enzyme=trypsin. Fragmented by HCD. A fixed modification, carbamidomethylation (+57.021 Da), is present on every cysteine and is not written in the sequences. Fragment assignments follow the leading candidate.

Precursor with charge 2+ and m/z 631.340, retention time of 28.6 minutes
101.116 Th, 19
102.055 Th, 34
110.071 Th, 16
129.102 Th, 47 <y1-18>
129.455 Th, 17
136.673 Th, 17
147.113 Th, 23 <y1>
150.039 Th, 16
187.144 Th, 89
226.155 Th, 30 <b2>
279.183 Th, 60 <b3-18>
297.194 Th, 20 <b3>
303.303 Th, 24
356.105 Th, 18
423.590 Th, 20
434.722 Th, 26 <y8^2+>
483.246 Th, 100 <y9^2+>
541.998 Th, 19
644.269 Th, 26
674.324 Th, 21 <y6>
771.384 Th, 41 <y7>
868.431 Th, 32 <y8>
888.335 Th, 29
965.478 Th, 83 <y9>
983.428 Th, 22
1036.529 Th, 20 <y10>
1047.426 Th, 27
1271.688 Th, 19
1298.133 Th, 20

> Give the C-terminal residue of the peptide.
Lysine, written K.

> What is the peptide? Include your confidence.
KPAPPPPGMQNK - secure, 99%

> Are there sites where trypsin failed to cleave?
Zero missed sites.